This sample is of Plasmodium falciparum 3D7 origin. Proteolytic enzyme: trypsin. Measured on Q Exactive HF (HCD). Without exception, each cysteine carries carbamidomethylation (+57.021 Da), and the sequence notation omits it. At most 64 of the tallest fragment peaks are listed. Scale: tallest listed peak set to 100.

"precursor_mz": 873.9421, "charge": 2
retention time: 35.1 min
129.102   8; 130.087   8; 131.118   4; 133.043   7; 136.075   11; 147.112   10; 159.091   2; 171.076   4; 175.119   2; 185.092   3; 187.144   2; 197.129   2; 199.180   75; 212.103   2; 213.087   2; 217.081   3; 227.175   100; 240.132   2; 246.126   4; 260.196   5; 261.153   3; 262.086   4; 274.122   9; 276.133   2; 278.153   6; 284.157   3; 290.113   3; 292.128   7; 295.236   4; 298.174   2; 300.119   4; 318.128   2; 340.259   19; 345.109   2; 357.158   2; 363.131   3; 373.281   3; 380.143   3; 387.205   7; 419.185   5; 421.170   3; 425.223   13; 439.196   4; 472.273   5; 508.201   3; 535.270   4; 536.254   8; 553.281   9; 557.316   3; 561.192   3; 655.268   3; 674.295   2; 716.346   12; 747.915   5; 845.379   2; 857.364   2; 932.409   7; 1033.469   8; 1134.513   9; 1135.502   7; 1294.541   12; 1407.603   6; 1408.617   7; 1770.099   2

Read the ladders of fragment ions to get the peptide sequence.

Neutral mass 1745.870 Da (precursor m/z 873.9421, 2+).

y ladder, read from the C-terminal end, beginning with water plus a proton (19.018):
y1 147.112: +128.094 = K
y2 278.153: +131.041 = M
y3 425.223: +147.070 = F
y4 553.281: +128.058 = Q
y5 716.346: +163.065 = Y
y6 845.379: +129.033 = E
y7 932.409: +87.030 = S
y8 1033.469: +101.060 = T
y9 1134.513: +101.044 = T
y10 1294.541: +160.028 = C(+57.02)
MH+ minus the last y ion: 452.34 = a gap that this step does not resolve

Reading the b ions from the N-terminus, with a proton (1.007) as the start:
b2 227.175: +226.168 = maybe L/I + L/I
b3 340.259: +113.084 = L/I

The complement of y 1294.541 lies 113.08 from b 340.259: L/I

These singly charged ions give only part of the sequence: <gap 226.168>LLCTTSEYQFMK. L = Leu or Ile.

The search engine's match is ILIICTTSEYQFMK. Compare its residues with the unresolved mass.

The gap of 226.168 is IL, calculated 226.168.
Its calculated mass is 1745.873 Da, and the precursor gives 1745.870.

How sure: 99%
Fragment ions: 129.10 -> y1-H2O+; 130.09 -> y1-NH3+; 133.04 -> imm C(cam); 136.08 -> imm Y; 147.11 -> y1+; 199.18 -> a2+; 217.08 -> internal SE; 227.18 -> b2+; 246.13 -> internal IC-CO; 262.09 -> internal CT; 274.12 -> internal IC; 276.13 -> internal QF; 278.15 -> y2+; 292.13 -> internal YQ; 300.12 -> internal TSE-H2O; 318.13 -> internal TSE; 340.26 -> b3+; 363.13 -> internal CTT; 380.14 -> internal SEY; 387.21 -> internal IIC; 421.17 -> internal EYQ; 425.22 -> y3+; 439.20 -> internal YQF; 508.20 -> internal SEYQ; 535.27 -> y4-H2O+; 536.25 -> y4-NH3+; 553.28 -> y4+; 716.35 -> y5+; 845.38 -> y6+; 932.41 -> y7+; 1033.47 -> y8+; 1134.51 -> y9+; 1294.54 -> y10+; 1407.60 -> y11+; 1408.62 -> y11+ 13C